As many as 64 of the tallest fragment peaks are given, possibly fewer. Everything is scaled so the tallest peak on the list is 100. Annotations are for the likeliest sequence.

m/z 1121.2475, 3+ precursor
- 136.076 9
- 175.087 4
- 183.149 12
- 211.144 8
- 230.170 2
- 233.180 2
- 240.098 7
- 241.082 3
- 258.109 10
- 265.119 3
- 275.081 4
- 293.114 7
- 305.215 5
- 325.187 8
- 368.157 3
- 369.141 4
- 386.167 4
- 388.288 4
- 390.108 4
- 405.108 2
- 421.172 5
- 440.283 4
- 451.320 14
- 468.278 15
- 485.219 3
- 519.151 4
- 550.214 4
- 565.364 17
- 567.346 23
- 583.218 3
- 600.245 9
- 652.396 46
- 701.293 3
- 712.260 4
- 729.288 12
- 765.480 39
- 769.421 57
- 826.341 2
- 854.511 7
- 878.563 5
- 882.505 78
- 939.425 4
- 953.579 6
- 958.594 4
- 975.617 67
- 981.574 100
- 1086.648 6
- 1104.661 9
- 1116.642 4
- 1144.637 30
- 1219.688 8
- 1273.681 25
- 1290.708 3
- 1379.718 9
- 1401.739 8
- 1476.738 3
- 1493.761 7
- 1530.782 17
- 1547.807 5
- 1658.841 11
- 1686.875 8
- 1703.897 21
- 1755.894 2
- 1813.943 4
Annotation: b5 981.57, b4 882.51, y6 975.62, b3 769.42, y3 652.40, y4 765.48, b6 1144.64, b7 1273.68, b2 567.35, y12 1703.90, y2 565.36, b9 1530.78, b1 468.28, y1 451.32, int PL-CO 183.15, int PLNC(+57.02)DE 729.29, b10 1658.84, int EQ 258.11, imm(Y) 136.08, int PLNC(+57.02)D 600.25, y7 1104.66, y9 1379.72, int PLN 325.19, b8 1401.74, y8 1219.69, int PL 211.14, y12-NH3 1686.88, y10 1493.76, int YE 293.11, a4 854.51, int EQ-H2O 240.10, a5 953.58, y7-H2O 1086.65, tag ion 305.22, int YEQ 421.17, y5 878.56, y6-NH3 958.59, int NC(+57.02) 275.08, int YEQE 550.21, a1 440.28, y13-H2O 1813.94, int NC(+57.02)DE 519.15, a6 1116.64, int NC(+57.02)D 390.11, int QEQ 386.17, int QEQ-H2O 368.16, int PLNC(+57.02) 485.22, int YE-CO 265.12, y10-NH3 1476.74, int C(+57.02)DE 405.11, b11 1755.89
Ranked matches:
1. (+304.21)-YVW(+15.99)LVYEQEQPLNC(+57.02)DEPILSNK(+304.21) (0.90)
Calculated monoisotopic mass: 3360.7197 Da
Mass error: +0.3 ppm
Bond coverage: 21 of 21
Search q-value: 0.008
Measured neutral mass: 3360.721 Da

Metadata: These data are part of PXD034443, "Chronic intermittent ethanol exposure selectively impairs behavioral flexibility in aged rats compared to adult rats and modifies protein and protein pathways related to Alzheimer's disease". The sample originates from Rattus norvegicus. Protein cleavage by trypsin. Which instrument? Q Exactive HF.